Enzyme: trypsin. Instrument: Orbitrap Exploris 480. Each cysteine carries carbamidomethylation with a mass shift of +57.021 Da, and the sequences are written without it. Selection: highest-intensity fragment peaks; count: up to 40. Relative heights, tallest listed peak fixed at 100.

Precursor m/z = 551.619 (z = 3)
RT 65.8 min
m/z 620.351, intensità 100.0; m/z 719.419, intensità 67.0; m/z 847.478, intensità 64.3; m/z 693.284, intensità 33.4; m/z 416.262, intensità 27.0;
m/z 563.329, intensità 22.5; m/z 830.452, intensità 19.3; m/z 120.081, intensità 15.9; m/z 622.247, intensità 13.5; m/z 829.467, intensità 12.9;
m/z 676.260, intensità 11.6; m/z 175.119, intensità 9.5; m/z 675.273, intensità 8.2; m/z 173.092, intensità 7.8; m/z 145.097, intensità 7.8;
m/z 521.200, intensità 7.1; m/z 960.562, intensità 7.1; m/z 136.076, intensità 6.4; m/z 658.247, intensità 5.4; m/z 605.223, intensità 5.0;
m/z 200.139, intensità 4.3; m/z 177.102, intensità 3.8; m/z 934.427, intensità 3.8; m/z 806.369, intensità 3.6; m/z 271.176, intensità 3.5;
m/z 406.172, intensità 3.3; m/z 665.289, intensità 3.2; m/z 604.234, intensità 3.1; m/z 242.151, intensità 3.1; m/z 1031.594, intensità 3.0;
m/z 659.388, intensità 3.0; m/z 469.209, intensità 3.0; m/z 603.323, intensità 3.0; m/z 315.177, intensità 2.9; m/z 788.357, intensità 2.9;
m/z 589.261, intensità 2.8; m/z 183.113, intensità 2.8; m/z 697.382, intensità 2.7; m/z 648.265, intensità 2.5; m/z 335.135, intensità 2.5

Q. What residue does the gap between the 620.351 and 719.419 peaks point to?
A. Gap of 99.068 observed, consistent with residue mass 99.068 for valine (V).

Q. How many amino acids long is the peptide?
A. Peptide length = 16 residues.

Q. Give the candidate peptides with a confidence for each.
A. ATDGYNAIQVGFGALR - very strong, 99%

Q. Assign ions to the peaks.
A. 120.081 is immonium F | 136.076 is immonium Y | 145.097 is a2 | 173.092 is b2 | 175.119 is y1 | 242.151 is int(IQ) | 271.176 is y2-NH3 | 335.135 is int(GYN) | 406.172 is int(GYNA) | 416.262 is y4 | 563.329 is y5 | 603.323 is y6-NH3 | 604.234 is b6-H2O | 605.223 is b6-NH3 | 620.351 is y6 | 622.247 is b6 | 665.289 is a7 | 675.273 is b7-H2O | 676.260 is b7-NH3 | 693.284 is b7 | 719.419 is y7 | 788.357 is b8-H2O | 806.369 is b8 | 830.452 is y8-NH3 | 847.478 is y8 | 934.427 is b9 | 960.562 is y9 | 1031.594 is y10

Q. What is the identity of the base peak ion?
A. Ion y6 is the peak at m/z 620.351: the last 6 residues (GFGALR), charge 1+.

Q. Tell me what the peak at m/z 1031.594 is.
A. Peak at m/z 1031.594, assigned y10: the last 10 residues (AIQVGFGALR), charge 1+.

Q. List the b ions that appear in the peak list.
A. b2, b6, b7, b8 and b9.